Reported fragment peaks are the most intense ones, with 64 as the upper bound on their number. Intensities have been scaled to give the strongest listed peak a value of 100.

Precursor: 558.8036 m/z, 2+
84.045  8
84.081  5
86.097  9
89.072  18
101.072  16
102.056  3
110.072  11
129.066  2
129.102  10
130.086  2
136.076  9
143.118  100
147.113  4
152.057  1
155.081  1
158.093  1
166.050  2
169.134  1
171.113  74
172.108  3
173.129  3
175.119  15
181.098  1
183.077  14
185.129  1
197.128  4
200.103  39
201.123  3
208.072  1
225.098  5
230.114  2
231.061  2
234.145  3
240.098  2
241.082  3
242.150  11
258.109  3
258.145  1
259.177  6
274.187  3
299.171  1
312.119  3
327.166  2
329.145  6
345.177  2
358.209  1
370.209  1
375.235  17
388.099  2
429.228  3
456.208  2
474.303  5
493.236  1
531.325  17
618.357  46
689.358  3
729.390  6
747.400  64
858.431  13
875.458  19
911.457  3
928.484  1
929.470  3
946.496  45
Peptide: AVAQESGVTVR, confident
Share of listed intensity explained: 80%
Assignments:
mz,ion
84.045,imm. E-H2O
101.072,imm. Q
102.056,imm. E
143.118,a2
158.093,y1-NH3
171.113,b2
172.108,int AQ-CO
173.129,int VT-CO
175.119,y1
200.103,int AQ
201.123,int VT
230.114,int QE-CO
240.098,int QE-H2O
242.150,b3
258.109,int QE
258.145,int GVT
274.187,y2
299.171,int VAQ
329.145,int AQE
345.177,int SGVT
358.209,y3-NH3
370.209,b4
375.235,y3
429.228,y8-H2O^2
474.303,y4
531.325,y5
618.357,y6
729.390,y7-H2O
747.400,y7
858.431,y8-NH3
875.458,y8
928.484,y9-H2O
929.470,y9-NH3
946.496,y9

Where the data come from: Enzyme: trypsin. The measurements were made on Q Exactive.